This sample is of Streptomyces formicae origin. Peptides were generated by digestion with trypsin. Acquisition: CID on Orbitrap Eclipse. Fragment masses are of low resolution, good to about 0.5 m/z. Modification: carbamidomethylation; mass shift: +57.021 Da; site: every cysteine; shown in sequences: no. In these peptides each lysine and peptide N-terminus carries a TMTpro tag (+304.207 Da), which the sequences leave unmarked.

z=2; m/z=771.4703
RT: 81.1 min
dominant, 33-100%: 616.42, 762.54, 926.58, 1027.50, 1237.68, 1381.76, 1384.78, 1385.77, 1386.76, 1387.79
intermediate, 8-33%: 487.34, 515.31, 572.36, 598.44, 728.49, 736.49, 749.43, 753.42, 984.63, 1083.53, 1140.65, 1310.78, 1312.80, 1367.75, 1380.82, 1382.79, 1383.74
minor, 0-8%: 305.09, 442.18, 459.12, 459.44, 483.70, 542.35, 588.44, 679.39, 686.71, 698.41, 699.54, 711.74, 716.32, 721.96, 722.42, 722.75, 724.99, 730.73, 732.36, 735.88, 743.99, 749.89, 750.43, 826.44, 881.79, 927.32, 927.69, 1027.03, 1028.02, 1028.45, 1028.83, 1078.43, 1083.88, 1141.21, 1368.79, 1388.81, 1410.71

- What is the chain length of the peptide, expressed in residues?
  The peptide is 13 residues long.

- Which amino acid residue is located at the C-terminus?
  Arginine (R)

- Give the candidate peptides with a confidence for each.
    PLTPLSAVGGGLR | 99%

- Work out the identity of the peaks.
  [(442.18, "y_5-NH3"), (459.12, "y_5"), (487.34, "a_2"), (515.31, "b_2"), (588.44, "a_3"), (598.44, "b_3-H2O"), (616.42, "b_3"), (698.41, "y_8-H2O"), (716.32, "y_8"), (762.54, "p-H2O²⁺"), (826.44, "b_5"), (926.58, "y_10"), (984.63, "b_7"), (1027.50, "y_11"), (1083.53, "b_8"), (1140.65, "y_12 or b_9"), (1367.75, "b_12"), (1368.79, "b_12 isotope")]

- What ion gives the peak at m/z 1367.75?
  m/z 1367.75, ion b_12, the first 12 residues (PLTPLSAVGGGL), charge 1+.

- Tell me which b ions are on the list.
  b2, b3, b5, b7, b8 and b12.